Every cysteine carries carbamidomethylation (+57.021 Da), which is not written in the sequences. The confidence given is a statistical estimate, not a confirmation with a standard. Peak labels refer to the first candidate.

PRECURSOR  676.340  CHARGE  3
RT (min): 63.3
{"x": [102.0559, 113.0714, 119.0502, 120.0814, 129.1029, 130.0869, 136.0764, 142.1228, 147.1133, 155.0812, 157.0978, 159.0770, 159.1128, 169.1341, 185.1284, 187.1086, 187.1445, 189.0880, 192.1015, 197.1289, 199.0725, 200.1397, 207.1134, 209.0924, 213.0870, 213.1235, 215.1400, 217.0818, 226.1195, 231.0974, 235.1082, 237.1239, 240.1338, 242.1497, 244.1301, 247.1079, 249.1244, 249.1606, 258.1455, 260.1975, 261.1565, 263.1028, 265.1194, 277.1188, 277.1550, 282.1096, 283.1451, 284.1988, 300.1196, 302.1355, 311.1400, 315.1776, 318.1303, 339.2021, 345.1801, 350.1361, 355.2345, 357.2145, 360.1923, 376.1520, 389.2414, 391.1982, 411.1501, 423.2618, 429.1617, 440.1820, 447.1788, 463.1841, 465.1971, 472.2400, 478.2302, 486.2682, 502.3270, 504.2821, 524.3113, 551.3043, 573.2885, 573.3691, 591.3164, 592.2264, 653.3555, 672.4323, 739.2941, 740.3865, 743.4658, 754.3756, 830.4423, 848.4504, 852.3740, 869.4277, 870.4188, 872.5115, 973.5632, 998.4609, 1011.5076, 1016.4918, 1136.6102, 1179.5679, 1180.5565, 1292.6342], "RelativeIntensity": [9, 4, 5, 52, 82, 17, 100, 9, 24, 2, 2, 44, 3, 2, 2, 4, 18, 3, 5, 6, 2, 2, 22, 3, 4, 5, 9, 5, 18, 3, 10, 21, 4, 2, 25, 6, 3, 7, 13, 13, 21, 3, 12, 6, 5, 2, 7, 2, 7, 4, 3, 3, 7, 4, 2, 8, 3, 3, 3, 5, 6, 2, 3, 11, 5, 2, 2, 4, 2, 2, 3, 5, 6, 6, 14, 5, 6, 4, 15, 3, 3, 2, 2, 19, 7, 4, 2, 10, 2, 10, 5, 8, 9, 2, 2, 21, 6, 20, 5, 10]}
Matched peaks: 147.1133 y1 +K; 260.1975 y2 +L; 423.2618 y3 +Y; 524.3113 y4 +T; 653.3555 y5 +E; 740.3865 y6 +S; 869.4277 y7 +E; 1016.4918 y8 +F; 1179.5679 y9 +Y; 1292.6342 y10 +L; 159.0770 b2 +TG; 258.1455 b3 +V; 345.1801 b4 +S; 848.4504 b8; 1011.5076 b9 +Y; 129.1029 y1-H2O; 130.0869 y1-NH3; 240.1338 b3-H2O; 830.4423 b8-H2O; 157.0978 internal GV; 159.1128 internal VS-CO; 187.1086 internal VS; 189.0880 internal ES-CO; 199.0725 internal ES-H2O; 207.1134 internal SF-CO; 213.0870 internal ET-H2O; 217.0818 internal ES; 231.0974 internal ET; 235.1082 internal SF; 237.1239 internal TY-CO; 244.1301 internal DK; 247.1079 internal TY-H2O; 249.1244 internal FE-CO; 249.1606 internal LY-CO; 263.1028 internal FD; 265.1194 internal TY; 277.1188 internal FE; 277.1550 internal LY; 283.1451 internal YF-CO; 300.1196 internal SET-H2O; 311.1400 internal YF; 318.1303 internal SET; 350.1361 internal SFD; 357.2145 internal DKL; 391.1982 internal FDK; 440.1820 internal YFE; 478.2302 internal SFDK; 504.2821 internal FDKL; 102.0559 imm E; 120.0814 imm F; 136.0764 imm Y
Candidate peptides:
1. TGVSFDKLYFESETYLK: almost certain
Modified residues: none; Calculated mass: 2025.9935 Da; Matched intensity: 72%; Cleavages seen: 13 of 16; Protein match: Arginine--tRNA ligase (argS, A0AAE6IVN8); Position in protein: 262-278; Observed mass: 2025.998 Da
Probably co-isolated: ITYTEAVALLEK, charge 2, m/z 675.88; its peaks: 215.1400 b2; 389.2414 y3; 502.3270 y4; 672.4323 y6; 743.4658 y7; 872.5115 y8; 973.5632 y9

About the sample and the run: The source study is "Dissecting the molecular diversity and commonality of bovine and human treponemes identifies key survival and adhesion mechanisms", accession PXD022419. Conditions of this sample: material: cell pellet. The peptides come from proteins digested with trypsin. Tandem mass spectra were obtained on Q Exactive.